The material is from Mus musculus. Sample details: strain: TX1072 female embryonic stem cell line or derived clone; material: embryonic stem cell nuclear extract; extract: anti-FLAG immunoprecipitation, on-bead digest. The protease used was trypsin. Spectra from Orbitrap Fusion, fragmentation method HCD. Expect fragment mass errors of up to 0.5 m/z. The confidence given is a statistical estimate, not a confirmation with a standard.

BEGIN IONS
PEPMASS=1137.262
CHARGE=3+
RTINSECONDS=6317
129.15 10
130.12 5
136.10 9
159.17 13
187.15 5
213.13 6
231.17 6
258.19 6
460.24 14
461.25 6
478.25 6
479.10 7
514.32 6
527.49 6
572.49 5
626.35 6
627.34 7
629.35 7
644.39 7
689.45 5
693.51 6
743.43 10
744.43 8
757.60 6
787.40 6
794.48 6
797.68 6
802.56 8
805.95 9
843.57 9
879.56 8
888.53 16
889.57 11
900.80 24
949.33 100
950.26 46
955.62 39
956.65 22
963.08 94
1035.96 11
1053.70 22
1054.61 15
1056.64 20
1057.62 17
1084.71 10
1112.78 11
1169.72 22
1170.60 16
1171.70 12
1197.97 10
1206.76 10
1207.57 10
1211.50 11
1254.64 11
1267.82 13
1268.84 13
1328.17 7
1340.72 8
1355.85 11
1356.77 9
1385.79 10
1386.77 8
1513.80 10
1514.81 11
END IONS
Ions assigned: y4 (460.24), y6 (644.39), y7 (743.43), y9 (955.62), y9++ (478.25), y10 (1056.64), y11 (1169.72), y13 (1355.85), y17++ (900.80), y18++ (949.33), b8 (888.53), b10 (1084.71), b13 (1385.79), b13++ (693.51), b14 (1513.80), b15++ (805.95), y6-H2O (626.35), y6-NH3 (627.34), b24-H2O++ (1267.82), imm. Y (136.10), y4 M+1 (461.25), b8 M+1 (889.57), y9 M+1 (956.65), y10 M+1 (1057.62), y11 M+1 (1170.60), y13 M+1 (1356.77), b13 M+1 (1386.77), b14 M+1 (1514.81)
Candidate: LRTGPFCLPVSVDQPPPSYSVLTPDVALPGMR (prob. 0.90)
Chemical formula: C154H245N39O44S2; Matched intensity: 51%; Measured neutral mass: 3408.764 Da; Stretches of unproven order: L1-L8, P9-V10, S11-D13, P16-Y19, S20-V21, P24-D25, A27-L28, P29-R32